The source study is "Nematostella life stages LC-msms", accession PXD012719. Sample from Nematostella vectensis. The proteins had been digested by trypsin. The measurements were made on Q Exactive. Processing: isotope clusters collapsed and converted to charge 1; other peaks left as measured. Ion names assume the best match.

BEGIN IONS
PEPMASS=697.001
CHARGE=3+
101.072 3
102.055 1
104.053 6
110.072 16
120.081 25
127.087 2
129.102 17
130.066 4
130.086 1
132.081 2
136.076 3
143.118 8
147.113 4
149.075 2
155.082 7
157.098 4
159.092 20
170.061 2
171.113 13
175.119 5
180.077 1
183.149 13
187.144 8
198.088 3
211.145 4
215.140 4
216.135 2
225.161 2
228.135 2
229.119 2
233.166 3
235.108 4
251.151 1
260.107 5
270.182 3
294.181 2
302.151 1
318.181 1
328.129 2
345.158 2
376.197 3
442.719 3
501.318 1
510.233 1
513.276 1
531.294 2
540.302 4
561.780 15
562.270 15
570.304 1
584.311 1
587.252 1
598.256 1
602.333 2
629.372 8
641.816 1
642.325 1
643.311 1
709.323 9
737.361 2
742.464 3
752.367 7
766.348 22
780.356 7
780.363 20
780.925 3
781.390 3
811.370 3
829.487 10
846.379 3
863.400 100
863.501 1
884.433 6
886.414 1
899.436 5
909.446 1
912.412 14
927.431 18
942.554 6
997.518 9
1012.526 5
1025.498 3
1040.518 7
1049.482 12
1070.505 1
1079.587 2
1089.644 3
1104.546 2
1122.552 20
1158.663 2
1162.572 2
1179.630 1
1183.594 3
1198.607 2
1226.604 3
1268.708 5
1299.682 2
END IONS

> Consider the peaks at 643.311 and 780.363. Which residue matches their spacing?
The gap equals 137.052 and corresponds to histidine (H), which has a residue mass of 137.059.

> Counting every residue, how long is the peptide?
A total of 17 residues.

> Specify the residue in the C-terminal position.
Arginine [R].

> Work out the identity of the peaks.
175.119 → y(1)+
376.197 → y(3)+
709.323 → y(6)+
766.348 → y(7)+
863.400 → y(8)+
1049.482 → y(9)+
1162.572 → y(10)+
909.446 → y(15)++
157.098 → b(1)+
643.311 → b(5)+
780.363 → b(6)+
927.431 → b(7)+
1040.518 → b(8)+
1226.604 → b(9)+
846.379 → y(8)-NH3+
129.102 → a(1)+
752.367 → a(6)+
899.436 → a(7)+
1012.526 → a(8)+
1198.607 → a(9)+
127.087 → int. PG-CO
155.082 → int. PG
302.151 → int. PGF
102.055 → Imm-E
110.072 → Imm-H
120.081 → Imm-F
159.092 → Imm-W

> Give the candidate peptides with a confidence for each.
(carb)-LDKNEHFLWPGFGENSR
Match confidence: 0.85
Alternatives: none close